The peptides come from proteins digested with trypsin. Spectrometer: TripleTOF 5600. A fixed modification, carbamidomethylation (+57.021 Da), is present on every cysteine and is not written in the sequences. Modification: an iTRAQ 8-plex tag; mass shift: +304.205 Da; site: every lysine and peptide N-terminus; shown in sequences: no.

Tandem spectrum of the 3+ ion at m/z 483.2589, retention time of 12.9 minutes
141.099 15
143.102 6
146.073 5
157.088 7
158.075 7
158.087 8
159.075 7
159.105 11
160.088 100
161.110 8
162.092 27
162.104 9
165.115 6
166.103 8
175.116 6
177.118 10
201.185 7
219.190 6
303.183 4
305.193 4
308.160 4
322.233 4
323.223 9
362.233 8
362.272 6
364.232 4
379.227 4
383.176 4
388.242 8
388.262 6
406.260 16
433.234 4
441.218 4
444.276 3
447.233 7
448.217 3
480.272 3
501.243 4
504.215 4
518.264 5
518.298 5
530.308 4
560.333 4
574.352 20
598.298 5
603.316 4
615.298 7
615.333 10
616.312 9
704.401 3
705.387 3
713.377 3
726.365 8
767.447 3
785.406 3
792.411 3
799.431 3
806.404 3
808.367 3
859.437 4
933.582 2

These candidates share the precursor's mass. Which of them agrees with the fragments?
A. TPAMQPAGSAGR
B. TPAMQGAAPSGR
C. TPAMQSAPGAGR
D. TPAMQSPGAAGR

A, sequence TPAMQPAGSAGR. b and y ions matched in the spectrum: 9 for A, 7 for B, 7 for C and 7 for D.

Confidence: 0.99
Peak labels:
| m/z | ion |
|---|---|
| 175.116 | y1 |
| 303.183 | y3 |
| 308.160 | y7++ |
| 406.260 | b1 |
| 447.233 | y5 |
| 501.243 | y6-NH3 |
| 518.264 | y6 |
| 574.352 | b3 |
| 598.298 | y7-NH3 |
| 615.333 | y7 |
| 705.387 | b4 |
| 726.365 | y8-NH3 |